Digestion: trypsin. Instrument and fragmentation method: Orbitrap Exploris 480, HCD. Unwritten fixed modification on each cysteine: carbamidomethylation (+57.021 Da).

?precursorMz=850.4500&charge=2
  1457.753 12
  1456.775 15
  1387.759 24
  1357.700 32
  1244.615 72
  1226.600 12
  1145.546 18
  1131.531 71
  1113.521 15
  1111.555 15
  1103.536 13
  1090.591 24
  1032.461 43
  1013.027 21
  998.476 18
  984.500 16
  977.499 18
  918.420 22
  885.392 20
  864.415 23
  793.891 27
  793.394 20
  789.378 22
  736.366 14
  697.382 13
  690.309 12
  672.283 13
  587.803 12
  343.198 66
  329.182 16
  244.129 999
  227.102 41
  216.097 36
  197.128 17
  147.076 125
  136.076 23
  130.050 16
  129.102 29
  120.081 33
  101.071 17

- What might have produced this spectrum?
  VFDGELQEGGVLIVPQ - 99%

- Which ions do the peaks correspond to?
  {"101.07": "immonium Q", "120.08": "immonium F", "130.05": "y1-17", "147.08": "y1", "197.13": "internal VP", "227.10": "y2-17", "244.13": "y2", "343.20": "y3", "789.38": "b7", "918.42": "b8", "1032.46": "b10", "1103.54": "a11", "1113.52": "b11-18", "1131.53": "b11", "1226.60": "b12-18", "1244.62": "b12", "1357.70": "b13", "1456.78": "b14"}

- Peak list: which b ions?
  b7, b8, b10, b11, b12, b13 and b14.

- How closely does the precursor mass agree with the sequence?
  Since the calculated m/z is 850.4487, the error works out to +1.5 ppm.